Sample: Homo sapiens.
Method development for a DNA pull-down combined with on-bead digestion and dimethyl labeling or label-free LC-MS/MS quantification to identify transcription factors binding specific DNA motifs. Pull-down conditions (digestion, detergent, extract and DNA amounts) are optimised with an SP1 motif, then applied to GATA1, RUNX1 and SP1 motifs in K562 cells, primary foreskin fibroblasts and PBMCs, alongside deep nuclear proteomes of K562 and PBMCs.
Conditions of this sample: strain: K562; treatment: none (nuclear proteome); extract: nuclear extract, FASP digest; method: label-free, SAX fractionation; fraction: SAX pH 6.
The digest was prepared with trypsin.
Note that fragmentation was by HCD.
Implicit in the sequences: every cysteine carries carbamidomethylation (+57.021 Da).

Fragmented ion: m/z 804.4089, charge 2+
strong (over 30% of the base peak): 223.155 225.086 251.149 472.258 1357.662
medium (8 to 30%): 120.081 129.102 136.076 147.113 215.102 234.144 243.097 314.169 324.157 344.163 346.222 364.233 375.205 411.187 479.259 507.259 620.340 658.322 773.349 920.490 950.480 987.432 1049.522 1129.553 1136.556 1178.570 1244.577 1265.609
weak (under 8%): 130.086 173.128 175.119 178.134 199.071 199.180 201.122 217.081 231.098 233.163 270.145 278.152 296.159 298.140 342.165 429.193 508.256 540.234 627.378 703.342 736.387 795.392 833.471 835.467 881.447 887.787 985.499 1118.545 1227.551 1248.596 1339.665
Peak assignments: 147.113 -> y1 +K; 278.152 -> y2 +M; 375.205 -> y3 +P; 472.258 -> y4 +P; 658.322 -> y6 +GE; 773.349 -> y7 +D; 985.499 -> y9 +LV; 1129.553 -> y11 +GS; 1244.577 -> y12 +N[Deamidated]; 1357.662 -> y13 +L; 251.149 -> b2 +HL; 364.233 -> b3 +L; 479.259 -> b4 +N[Deamidated]; 835.467 -> b8; 1136.556 -> b11 +DGE; 129.102 -> y1-H2O; 130.086 -> y1-NH3; 1227.551 -> y12-NH3; 346.222 -> b3-H2O; 1118.545 -> b11-H2O; 223.155 -> a2; 173.128 -> int SL-CO; 201.122 -> int SL; 215.102 -> int VD; 324.157 -> int EPP
Best hit: HLLN[Deamidated]GSLVDGEPPMK 0.99
Chemical formula: C70H114N18O23S; Monoisotopic mass: 1606.8025 Da; Precursor error: +0.5 ppm; Share of listed intensity explained: 63%; Backbone bonds with an ion: 10 of 14; Source protein: Chromodomain-helicase-DNA-binding protein 7 (CHD7, Q9P2D1); Organism: Homo sapiens; Observed mass: 1606.803 Da